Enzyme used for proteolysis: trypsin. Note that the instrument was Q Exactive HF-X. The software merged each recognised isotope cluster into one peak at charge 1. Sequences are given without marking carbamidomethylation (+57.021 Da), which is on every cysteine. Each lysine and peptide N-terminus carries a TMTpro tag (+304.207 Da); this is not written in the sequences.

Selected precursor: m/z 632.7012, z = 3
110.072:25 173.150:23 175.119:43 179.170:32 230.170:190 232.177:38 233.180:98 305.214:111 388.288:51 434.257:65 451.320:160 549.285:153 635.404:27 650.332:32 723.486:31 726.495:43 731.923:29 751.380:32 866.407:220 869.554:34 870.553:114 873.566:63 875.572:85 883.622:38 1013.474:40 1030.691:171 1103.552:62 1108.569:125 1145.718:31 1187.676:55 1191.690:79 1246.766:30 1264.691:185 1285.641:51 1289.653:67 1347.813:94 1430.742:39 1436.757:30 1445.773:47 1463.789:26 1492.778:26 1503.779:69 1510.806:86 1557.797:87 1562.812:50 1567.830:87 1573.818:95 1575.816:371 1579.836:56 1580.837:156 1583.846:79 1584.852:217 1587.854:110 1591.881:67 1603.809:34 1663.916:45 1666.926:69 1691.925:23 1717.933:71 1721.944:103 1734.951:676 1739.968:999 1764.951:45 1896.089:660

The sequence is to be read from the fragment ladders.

The precursor has m/z 632.7012 and charge 3+, which gives a neutral mass of 1895.082 Da.

y fragments, read from the C-terminus, starting with one water and one proton (19.018):
y1 451.320: +432.302 = K(+304.21)
y2 883.622: +432.302 = K(+304.21)
y3 1030.691: +147.069 = F
y4 1145.718: +115.027 = D
y5 1246.766: +101.048 = T
y6 1347.813: +101.047 = T
Step from the last y ion to MH+: 548.28 = a gap, perhaps D + E, or M(+15.99) + P, after taking off the terminal +304.21

The b-ion series, read from the N-terminus, with a start of 1.007 (one proton):
b1 434.257: +433.250 = E with the terminal +304.21
b2 549.285: +115.028 = D
b3 650.332: +101.047 = T
b4 751.380: +101.048 = T
b5 866.407: +115.027 = D
b6 1013.474: +147.067 = F
b7 1445.773: +432.299 = K(+304.21)
Between the last b ion and the whole peptide (MH+ - H2O): 432.31 = K(+304.21)

The match is EDTTDFKK (calculated mass 1895.082 Da).

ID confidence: 0.99
Labelled peaks: {"451.32": "y1", "883.62": "y2", "1030.69": "y3", "1145.72": "y4", "1246.77": "y5", "1347.81": "y6", "731.92": "y7^2+", "434.26": "b1", "549.29": "b2", "650.33": "b3", "751.38": "b4", "866.41": "b5", "1013.47": "b6", "1445.77": "b7", "1896.09": "parent", "305.21": "whole tag"}